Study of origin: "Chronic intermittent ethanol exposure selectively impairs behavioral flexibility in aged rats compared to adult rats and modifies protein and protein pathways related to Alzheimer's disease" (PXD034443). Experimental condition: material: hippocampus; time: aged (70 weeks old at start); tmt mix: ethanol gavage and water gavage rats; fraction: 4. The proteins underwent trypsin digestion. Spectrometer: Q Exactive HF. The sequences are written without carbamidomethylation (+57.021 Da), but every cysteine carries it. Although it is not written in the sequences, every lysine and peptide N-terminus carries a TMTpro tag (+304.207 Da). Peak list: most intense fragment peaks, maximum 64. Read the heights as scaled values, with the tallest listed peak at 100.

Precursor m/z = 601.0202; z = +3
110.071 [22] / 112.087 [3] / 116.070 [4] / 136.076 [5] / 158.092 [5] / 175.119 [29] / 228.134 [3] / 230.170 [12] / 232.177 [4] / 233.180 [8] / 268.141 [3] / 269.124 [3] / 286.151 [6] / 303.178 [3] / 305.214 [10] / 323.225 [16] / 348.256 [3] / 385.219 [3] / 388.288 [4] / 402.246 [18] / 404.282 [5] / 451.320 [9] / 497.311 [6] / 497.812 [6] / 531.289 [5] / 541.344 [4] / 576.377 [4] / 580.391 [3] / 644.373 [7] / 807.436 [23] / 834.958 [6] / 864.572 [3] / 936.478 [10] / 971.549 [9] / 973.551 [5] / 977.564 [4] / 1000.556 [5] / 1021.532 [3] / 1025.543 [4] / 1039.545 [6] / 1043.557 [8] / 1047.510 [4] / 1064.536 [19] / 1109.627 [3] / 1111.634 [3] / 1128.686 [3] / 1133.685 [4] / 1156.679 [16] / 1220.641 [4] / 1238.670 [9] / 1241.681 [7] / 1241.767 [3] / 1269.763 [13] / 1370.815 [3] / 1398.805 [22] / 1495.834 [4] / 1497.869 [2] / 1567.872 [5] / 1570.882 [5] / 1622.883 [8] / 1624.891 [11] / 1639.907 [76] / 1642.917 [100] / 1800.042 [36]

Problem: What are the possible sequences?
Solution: KQEYLEVQR - confident, 99%

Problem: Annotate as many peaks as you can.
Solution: 175.12 y1 | 303.18 y2 | 402.25 y3 | 531.29 y4 | 644.37 y5 | 807.44 y6 | 936.48 y7 | 1064.54 y8 | 497.81 b3^2+ | 158.09 y1-17 | 286.15 y2-17 | 385.22 y3-17 | 1047.51 y8-17 | 112.09 immonium R-17 | 136.08 immonium Y | 305.21 whole tag

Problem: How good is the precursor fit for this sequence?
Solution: Calculation gives m/z 601.0203, hence an error of -0.2 ppm.